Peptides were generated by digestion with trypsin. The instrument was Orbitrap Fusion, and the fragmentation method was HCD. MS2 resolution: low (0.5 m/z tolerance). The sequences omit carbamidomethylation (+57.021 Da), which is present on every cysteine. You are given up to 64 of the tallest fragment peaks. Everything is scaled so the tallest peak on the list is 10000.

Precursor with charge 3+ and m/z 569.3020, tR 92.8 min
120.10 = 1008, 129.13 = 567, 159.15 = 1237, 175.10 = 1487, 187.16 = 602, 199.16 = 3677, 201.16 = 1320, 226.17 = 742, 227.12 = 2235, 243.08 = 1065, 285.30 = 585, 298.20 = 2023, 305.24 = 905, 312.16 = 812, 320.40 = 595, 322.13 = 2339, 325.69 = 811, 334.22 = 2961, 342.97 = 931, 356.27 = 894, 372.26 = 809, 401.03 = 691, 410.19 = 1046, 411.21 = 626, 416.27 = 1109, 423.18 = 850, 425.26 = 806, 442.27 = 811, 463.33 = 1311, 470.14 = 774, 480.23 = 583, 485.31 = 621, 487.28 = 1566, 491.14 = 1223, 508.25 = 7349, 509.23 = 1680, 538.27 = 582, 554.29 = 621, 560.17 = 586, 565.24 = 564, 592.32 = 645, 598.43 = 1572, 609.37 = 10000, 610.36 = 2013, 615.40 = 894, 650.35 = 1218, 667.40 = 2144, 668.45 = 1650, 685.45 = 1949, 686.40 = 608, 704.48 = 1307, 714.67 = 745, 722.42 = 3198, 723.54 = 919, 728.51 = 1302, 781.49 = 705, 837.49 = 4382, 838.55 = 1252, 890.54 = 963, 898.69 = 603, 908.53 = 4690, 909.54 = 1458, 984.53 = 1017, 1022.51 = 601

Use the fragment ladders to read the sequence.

Precursor neutral mass is 1704.884 Da (m/z 569.3020, charge state 3+).

y series, C-terminal end first, starting from the mass of water plus a proton (19.018):
y1 175.10: +156.08 = R
y2 322.13: +147.03 = F
y3 508.25: +186.12 = W
y4 609.37: +101.12 = T
y5 722.42: +113.05 = L/I
y6 837.49: +115.07 = D
y7 908.53: +71.04 = A
The gap from the last y ion to the whole peptide (MH+) is 797.36, which corresponds to a stretch that the mass alone does not identify

b fragments, read from the N-terminus, starting with one proton (1.007):
b2 227.12: +226.11 = a gap that fits E + P, or L/I + L/I (order open)
b3 356.27: +129.15 = E
b4 470.14: +113.87 = N
b5 598.43: +128.29 = K/Q
b6 685.45: +87.02 = S
b? 984.53: +299.08 = a gap that fits L/I + W (order open)

Joining the ladders at b 685.45 and y 908.53: 112.92 = L/I

What the steps support is <gap 226.11>EN(K/Q)SLADLTWFR; they leave the rest open. I and L are not distinguished.

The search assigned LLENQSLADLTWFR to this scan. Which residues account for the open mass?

- LL: calculated 226.168, observed 226.11
Its calculated mass is 1704.884 Da, and the precursor gives 1704.884.

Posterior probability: 0.99
Annotation: 175.10: y1 | 322.13: y2 | 508.25: y3 | 609.37: y4 | 722.42: y5 | 837.49: y6 | 908.53: y7 | 227.12: b2 | 356.27: b3 | 470.14: b4 | 598.43: b5 | 685.45: b6 | 984.53: b9 | 592.32: y4-NH3 | 704.48: y5-H2O | 781.49: b7-NH3 | 199.16: a2 | 442.27: a4 | 305.24: y2-NH3 or y4(2+) | 120.10: imm. F | 159.15: imm. W | 509.23: y3 M+1 | 610.36: y4 M+1 | 686.40: b6 M+1 | 723.54: y5 M+1 | 838.55: y6 M+1 | 909.54: y7 M+1